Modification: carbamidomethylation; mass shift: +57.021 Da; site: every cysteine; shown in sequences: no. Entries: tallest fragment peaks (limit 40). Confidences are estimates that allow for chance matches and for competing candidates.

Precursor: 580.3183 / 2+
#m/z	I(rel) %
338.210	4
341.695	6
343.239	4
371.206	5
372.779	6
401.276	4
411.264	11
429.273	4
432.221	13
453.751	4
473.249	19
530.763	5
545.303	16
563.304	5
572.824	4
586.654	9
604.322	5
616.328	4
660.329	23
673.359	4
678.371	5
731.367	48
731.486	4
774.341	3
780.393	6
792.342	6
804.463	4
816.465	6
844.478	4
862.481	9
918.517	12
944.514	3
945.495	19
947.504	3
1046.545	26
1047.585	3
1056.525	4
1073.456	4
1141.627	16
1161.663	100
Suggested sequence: ITK(hib)ADLEQR
Conf.: highly likely, 90%
Modified residues: hydroxyisobutyrylation on K3
Theoretical neutral mass: 1158.6245 Da
Precursor mass error: -2.1 ppm
Backbone bonds with an ion: 6 of 8
Taxon: Mus musculus
Neutral mass: 1158.622 Da
Order not fixed by the main ion series: E7-R9
Annotated peaks: 432.221 y3 | 545.303 y4 | 660.329 y5 | 731.367 y6 | 945.495 y7 | 473.249 y7(2+) | 1046.545 y8 | 429.273 b3 | 411.264 b3-H2O | 401.276 a3

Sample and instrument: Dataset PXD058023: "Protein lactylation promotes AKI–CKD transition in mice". Sample: Mus musculus. Cleavage enzyme: trypsin. Run on timsTOF Pro. Fragments with a clear isotope pattern were recalculated as singly charged ions.